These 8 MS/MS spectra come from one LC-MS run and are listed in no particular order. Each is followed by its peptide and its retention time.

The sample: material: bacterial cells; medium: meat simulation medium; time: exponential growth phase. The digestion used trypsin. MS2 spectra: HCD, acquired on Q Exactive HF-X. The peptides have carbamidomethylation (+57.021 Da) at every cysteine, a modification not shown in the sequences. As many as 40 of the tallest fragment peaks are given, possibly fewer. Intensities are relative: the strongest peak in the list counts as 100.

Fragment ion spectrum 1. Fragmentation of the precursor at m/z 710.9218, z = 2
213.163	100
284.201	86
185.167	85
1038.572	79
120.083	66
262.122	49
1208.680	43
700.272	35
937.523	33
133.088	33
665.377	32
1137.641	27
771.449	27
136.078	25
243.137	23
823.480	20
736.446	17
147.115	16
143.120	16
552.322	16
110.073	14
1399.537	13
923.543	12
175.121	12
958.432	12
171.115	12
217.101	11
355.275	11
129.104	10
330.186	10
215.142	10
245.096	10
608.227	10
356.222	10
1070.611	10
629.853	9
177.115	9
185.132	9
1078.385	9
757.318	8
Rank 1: VLAVTNSALTLYR
Conf.: secure, 99%
Peak annotations:
ion	m/z
Y immonium	136.078
internal AV-CO	143.120
internal AV	171.115
y1	175.121
internal LA	185.132
a2	185.167
b2	213.163
internal LT	215.142
b3	284.201
y4	552.322
y6	736.446
y7	823.480
y8	937.523
y9	1038.572
y10	1137.641
y11	1208.680
Eluted at 51.5 min

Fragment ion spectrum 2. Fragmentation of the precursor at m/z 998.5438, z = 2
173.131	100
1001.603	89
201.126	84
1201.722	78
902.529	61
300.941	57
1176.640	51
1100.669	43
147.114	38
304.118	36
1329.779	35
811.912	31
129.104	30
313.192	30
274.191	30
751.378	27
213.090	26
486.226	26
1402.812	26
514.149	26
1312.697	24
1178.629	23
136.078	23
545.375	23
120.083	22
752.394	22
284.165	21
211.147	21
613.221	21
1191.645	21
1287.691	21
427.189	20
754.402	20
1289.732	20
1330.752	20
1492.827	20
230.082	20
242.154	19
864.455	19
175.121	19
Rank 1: SISTDYQTVVDIETALIK
Conf.: secure, 99%
Peak annotations:
ion	m/z
y1-H2O	129.104
Y immonium	136.078
y1	147.114
a2	173.131
b2	201.126
internal STD	304.118
b5-H2O	486.226
y5	545.375
y8	902.529
y9	1001.603
y10	1100.669
y11	1201.722
y12	1329.779
y13	1492.827
Eluted at 66.3 min

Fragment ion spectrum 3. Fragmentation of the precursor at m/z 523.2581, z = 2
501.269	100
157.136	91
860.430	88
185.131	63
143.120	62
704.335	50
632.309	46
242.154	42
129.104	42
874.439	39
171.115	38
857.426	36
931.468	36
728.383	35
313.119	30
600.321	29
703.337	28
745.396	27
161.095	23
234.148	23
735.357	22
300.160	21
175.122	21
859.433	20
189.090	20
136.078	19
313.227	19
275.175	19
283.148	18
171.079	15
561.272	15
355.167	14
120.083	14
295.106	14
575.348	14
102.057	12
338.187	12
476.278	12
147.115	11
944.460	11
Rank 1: TSEQVYYR
Conf.: secure, 99%
Peak annotations:
ion	m/z
E immonium	102.057
Y immonium	136.078
a2	161.095
b2-H2O	171.079
y1	175.122
b2	189.090
y2	338.187
y4	600.321
y5	728.383
y6	857.426
y7	944.460
Probable second peptide in the scan: AVEIAEQER (2+, m/z 522.78): b2 171.115, b3 300.160, y4 561.272, y5 632.309, y6 745.396, y7 874.439
Eluted at 30.1 min

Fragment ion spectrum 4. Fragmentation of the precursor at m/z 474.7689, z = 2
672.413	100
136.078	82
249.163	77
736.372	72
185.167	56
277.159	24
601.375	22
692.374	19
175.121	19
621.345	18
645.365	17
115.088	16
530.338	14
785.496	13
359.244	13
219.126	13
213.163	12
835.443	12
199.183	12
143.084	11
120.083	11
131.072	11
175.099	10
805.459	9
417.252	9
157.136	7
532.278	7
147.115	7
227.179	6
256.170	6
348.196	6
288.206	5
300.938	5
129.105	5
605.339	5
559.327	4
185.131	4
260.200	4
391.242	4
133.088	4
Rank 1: LVDFDAIR
Conf.: secure, 99%
Peak annotations:
ion	m/z
F immonium	120.083
y1	175.121
a2	185.167
b2	213.163
y2	288.206
y3	359.244
y5	621.345
y6	736.372
y7	835.443
Probable second peptide in the scan: AALSVDMLK (2+, m/z 474.27): b2 143.084, y1 147.115, b3 256.170, y2 260.200, y3 391.242, y5 605.339, y6 692.374, y7 805.459
Eluted at 48.0 min

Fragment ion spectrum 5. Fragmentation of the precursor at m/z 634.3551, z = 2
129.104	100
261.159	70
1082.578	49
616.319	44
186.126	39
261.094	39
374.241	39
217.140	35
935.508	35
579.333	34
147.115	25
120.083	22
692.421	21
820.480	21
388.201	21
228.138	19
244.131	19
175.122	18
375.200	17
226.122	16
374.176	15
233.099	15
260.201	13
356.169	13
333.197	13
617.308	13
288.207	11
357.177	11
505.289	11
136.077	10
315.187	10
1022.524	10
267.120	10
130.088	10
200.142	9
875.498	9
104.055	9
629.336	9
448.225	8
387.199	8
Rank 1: GKFDQISFAVR
Conf.: secure, 99%
Peak annotations:
ion	m/z
F immonium	120.083
y1	175.122
b2	186.126
b3-H2O	315.187
b3	333.197
b4	448.225
y5	579.333
y6	692.421
y7	820.480
y8	935.508
y9	1082.578
Eluted at 44.5 min

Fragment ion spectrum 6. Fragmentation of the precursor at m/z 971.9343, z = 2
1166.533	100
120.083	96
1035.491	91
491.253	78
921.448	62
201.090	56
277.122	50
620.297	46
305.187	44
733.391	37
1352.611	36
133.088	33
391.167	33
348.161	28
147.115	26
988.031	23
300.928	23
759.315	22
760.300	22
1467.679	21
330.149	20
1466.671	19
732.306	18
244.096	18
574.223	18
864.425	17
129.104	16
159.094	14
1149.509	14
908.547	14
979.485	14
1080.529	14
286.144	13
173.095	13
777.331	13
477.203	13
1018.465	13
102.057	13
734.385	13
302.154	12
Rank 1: EAFENWMNGMLEGEGTK
Conf.: secure, 99%
Peak annotations:
ion	m/z
a1	102.057
F immonium	120.083
y1-H2O	129.104
y1	147.115
W immonium	159.094
a2	173.095
b2	201.090
internal EN	244.096
internal FE	277.122
y3	305.187
b3-H2O	330.149
b3	348.161
internal FEN	391.167
b4	477.203
y5	491.253
b5-NH3	574.223
y6	620.297
b6-H2O	759.315
b6-NH3	760.300
b6	777.331
y8	864.425
y9	921.448
y10-NH3	1018.465
y10	1035.491
y11-NH3	1149.509
y11	1166.533
y12	1352.611
y13	1466.671
y13 M+1	1467.679
Eluted at 59.0 min

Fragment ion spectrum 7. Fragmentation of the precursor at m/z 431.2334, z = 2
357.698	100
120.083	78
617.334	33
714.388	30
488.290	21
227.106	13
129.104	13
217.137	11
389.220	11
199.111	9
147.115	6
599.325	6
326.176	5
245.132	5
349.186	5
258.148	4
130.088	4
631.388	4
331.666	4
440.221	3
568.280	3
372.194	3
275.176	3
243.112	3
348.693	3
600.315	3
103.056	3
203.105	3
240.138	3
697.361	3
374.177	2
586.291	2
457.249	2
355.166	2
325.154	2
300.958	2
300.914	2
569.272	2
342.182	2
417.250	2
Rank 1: FPEVNQK
Conf.: secure, 99%
Peak annotations:
ion	m/z
F immonium	120.083
y1-H2O	129.104
y1-NH3	130.088
y1	147.115
internal PE-CO	199.111
a2	217.137
internal PE	227.106
internal NQ	243.112
b2	245.132
y2-NH3	258.148
y2	275.176
internal PEV	326.176
internal VNQ	342.182
y6-H2O^2	348.693
y6-NH3^2	349.186
y6^2	357.698
y3-NH3	372.194
b3	374.177
y3	389.220
internal PEVN	440.221
y4	488.290
internal PEVNQ	568.280
y5-H2O	599.325
y5	617.334
y6-NH3	697.361
y6	714.388
Eluted at 31.4 min

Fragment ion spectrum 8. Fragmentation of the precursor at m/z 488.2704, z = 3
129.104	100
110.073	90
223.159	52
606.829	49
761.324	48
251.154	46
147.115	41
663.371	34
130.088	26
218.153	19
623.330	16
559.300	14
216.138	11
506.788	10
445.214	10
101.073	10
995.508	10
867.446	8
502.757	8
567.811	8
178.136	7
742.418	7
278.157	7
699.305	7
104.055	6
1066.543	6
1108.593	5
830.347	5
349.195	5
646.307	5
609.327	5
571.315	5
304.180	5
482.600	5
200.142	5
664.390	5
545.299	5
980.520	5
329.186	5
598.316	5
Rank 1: HLAENRPEGLQAK
Conf.: secure, 99%
Peak annotations:
ion	m/z
Q immonium	101.073
H immonium	110.073
y1-H2O	129.104
y1-NH3	130.088
y1	147.115
y2-H2O	200.142
y2	218.153
a2	223.159
b2	251.154
b3-H2O	304.180
y3-NH3	329.186
prec-NH3^3	482.600
b9^2	502.757
y9^2	506.788
b10^2	559.300
y10^2	571.315
y11-NH3^2	598.316
y11^2	606.829
b11^2	623.330
y12^2	663.371
y7	742.418
Eluted at 25.7 min